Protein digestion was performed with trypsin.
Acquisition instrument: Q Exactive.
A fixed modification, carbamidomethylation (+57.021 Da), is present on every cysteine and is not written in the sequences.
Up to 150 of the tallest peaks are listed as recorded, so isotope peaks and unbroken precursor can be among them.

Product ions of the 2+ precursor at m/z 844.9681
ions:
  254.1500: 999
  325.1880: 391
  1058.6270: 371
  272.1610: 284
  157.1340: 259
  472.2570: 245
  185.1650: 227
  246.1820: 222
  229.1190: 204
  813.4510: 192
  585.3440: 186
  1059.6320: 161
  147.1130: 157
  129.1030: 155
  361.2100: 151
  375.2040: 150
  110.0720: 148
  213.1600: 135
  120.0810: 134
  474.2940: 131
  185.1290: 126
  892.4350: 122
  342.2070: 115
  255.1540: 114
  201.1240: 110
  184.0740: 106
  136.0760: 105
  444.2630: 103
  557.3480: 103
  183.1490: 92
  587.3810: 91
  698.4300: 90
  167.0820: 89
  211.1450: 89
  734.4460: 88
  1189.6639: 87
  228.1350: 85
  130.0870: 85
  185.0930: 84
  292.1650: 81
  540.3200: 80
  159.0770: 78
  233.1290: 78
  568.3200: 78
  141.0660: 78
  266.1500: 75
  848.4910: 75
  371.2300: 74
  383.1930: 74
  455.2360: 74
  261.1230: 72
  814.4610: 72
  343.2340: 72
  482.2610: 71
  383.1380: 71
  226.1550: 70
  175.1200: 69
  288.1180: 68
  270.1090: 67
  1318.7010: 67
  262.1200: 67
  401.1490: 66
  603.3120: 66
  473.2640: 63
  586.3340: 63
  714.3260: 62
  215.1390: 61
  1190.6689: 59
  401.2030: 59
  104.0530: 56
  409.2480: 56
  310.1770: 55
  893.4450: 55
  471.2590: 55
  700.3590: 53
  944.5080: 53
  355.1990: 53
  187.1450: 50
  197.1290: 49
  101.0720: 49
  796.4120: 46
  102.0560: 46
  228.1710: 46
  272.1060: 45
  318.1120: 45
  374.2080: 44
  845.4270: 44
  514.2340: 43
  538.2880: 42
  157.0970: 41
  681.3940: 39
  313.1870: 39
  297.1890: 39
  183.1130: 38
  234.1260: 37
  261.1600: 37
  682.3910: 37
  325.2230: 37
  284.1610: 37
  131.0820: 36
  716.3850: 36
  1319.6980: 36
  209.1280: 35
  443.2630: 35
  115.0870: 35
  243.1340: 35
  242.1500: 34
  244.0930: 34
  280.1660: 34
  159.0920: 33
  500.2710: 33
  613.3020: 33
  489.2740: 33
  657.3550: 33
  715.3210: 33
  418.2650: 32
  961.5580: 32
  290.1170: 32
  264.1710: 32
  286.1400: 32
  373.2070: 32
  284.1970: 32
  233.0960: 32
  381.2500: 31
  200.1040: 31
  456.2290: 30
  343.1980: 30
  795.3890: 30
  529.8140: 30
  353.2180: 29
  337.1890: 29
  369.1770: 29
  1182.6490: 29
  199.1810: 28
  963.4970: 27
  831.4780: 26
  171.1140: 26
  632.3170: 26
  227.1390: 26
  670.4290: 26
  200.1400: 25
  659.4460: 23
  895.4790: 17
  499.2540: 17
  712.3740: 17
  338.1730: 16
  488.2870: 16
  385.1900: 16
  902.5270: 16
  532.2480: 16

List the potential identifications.
GTLVEMPLNFLIDVK
Est. probability: 99%
Close rivals: nothing close

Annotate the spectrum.
102.0560 (imm E); 104.0530 (imm M); 120.0810 (imm F); 129.1030 (y1-H2O); 130.0870 (y1-NH3); 131.0820 (a2); 141.0660 (b2-H2O); 147.1130 (y1); 159.0770 (b2); 228.1710 (y2-H2O); 246.1820 (y2); 254.1500 (b3-H2O); 255.1540 (b3-H2O 13C); 272.1610 (b3); 325.1880 (int(PLN)); 343.1980 (y3-H2O); 343.2340 (a4); 353.2180 (b4-H2O); 361.2100 (y3); 371.2300 (b4); 375.2040 (int(LNF)); 456.2290 (int(MPLN)); 472.2570 (int(PLNF)); 473.2640 (int(PLNF) 13C); 474.2940 (y4); 482.2610 (b5-H2O); 488.2870 (int(LNFL)); 489.2740 (int(FLID)); 500.2710 (b5); 529.8140 (y9^2+); 585.3440 (int(PLNFL)); 586.3340 (y10-H2O^2+); 587.3810 (y5); 613.3020 (b6-H2O); 698.4300 (int(PLNFLI)); 734.4460 (y6); 848.4910 (y7); 1058.6270 (y9); 1059.6320 (y9 13C); 1189.6639 (y10); 1190.6689 (y10 13C); 1318.7010 (y11); 1319.6980 (y11 13C)

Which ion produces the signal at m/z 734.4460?
The peak at m/z 734.4460 comes from y6, that is, the last 6 residues (FLIDVK), charge 1+.

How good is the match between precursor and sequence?
We calculate m/z 844.9682, so the error is -0.1 ppm.

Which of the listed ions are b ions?
b2, b3, b4 and b5.